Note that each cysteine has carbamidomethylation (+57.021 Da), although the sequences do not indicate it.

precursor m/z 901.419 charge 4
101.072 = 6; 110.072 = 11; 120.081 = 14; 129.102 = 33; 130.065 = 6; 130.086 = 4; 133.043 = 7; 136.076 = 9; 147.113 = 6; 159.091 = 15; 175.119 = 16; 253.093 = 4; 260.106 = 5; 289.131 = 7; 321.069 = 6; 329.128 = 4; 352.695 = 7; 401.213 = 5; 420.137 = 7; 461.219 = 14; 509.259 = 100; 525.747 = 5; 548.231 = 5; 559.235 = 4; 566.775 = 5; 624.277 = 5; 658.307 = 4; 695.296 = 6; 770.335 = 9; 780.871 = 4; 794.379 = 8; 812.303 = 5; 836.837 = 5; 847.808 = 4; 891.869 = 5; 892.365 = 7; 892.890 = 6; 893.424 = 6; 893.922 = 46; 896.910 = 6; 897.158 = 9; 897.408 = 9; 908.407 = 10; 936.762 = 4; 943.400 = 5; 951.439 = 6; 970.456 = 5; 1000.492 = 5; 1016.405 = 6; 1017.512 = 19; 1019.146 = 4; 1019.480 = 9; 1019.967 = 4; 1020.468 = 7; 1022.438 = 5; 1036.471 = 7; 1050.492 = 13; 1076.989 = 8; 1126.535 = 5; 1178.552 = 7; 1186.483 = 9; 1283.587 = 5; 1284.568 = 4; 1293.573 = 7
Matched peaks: 175.119 is y1, 401.213 is y3, 352.695 is y5²⁺, 1017.512 is y8, 509.259 is y8²⁺, 566.775 is y9²⁺, 780.871 is y12²⁺, 893.922 is y14²⁺, 951.439 is y15²⁺, 1019.967 is y16²⁺, 1076.989 is y17²⁺, 1126.535 is y18²⁺, 1283.587 is y20²⁺, 936.762 is y22³⁺, 289.131 is b2, 548.231 is b4, 695.296 is b5, 794.379 is b6, 908.407 is b7, 1036.471 is b8, 1000.492 is y8-NH3, 1284.568 is b20-NH3²⁺, 896.910 is precursor-NH3⁴⁺, 253.093 is internal HD, 260.106 is internal CV, 321.069 is internal CC, 420.137 is internal CCV, 770.335 is internal PELWED, 101.072 is Imm-Q, 110.072 is Imm-H, 120.081 is Imm-F, 133.043 is Imm-C(cam), 159.091 is Imm-W, 897.158 is precursor-NH3⁴⁺ isotope, 897.408 is precursor-NH3⁴⁺ 2nd isotope, 1020.468 is y16²⁺ isotope
Call: KCCVFVNQWQVNHDPELWEDPSEFRPER isolated at M+1, 90%
Modified residues: only the fixed ones | Calculated monoisotopic mass: 3600.6303 Da | Share of listed intensity explained: 66% | Backbone bonds with an ion: 17 of 27 | Protein match: Cytochrome P450 1A2 (CYP1A2, P05177) | Protein positions: 404-431 | Order taken from the database: K1-C2, C3-V4, W9-Q10, P15-E16, L17-E19, P21-E23, F24-R25, P26-E27

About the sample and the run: Sampled organism(s): Homo sapiens. Sample conditions: material: liver tissue; method: LC-MS/MS, Q Exactive HF. The digesting enzyme was trypsin. Spectra were acquired by HCD fragmentation.